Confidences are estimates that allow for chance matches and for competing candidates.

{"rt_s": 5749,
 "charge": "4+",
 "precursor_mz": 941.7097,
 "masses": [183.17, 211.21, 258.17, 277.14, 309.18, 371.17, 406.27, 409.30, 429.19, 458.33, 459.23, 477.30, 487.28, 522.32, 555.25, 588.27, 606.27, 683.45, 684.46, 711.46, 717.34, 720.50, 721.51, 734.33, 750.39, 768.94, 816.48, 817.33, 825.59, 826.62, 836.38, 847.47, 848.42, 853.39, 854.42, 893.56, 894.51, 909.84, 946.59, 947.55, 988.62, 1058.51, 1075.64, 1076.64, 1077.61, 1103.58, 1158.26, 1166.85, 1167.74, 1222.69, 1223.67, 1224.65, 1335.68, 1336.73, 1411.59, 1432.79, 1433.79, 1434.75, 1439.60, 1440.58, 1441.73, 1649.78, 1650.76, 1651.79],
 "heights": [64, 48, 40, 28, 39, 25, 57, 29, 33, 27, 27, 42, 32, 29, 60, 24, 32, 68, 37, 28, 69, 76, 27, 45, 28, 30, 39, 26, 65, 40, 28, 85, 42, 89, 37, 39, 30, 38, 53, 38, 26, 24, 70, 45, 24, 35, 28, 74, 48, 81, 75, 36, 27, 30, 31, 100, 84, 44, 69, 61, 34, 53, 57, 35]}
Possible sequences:
1) CPVSRM[+15.9949]YPTDDSAPLPAGTLDQPLFEVIQEAMQK (prob. 55%)
2) CP[+15.9949]VSRMYPTDDSAPLPAGTLDQPLFEVIQEAMQK (prob. 40%)
From protein: Glycogen debranching enzyme (AGL, P35573)
Organism: Homo sapiens
Fragment matches (first sequence): y3 = 406.27, y4-H2O = 459.23, y4 = 477.30, y5-H2O = 588.27, y5 = 606.27, b13-H2O²⁺ = 711.46, b13²⁺ = 720.50, y6 = 734.33, b14²⁺ = 768.94, b15²⁺ = 825.59, b7-NH3 = 836.38, y7 = 847.47, y7 13C = 848.42, b7 = 853.39, b7 13C = 854.42, b17²⁺ = 909.84, y8 = 946.59, y8 13C = 947.55, b19²⁺ = 988.62, y19²⁺ or y9-NH3 = 1058.51, y9 = 1075.64, y9 13C = 1076.64, b22²⁺ = 1166.85, y10 = 1222.69, y10 13C = 1223.67, y11 = 1335.68, y12 = 1432.79, y12 13C = 1433.79, b13 = 1439.60, b13 13C = 1440.58, b15 = 1649.78, b15 13C = 1650.76

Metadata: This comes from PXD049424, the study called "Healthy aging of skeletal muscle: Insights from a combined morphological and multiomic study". Sample source (organism): Homo sapiens. Sample details: material: skeletal muscle biopsy; clinical group: healthy (no neuromuscular disorder); extract: whole tissue protein lysate, tryptic digest. Protease: trypsin. Spectra were recorded on Orbitrap Fusion Lumos using HCD fragmentation. MS2 resolution: low (0.5 m/z tolerance).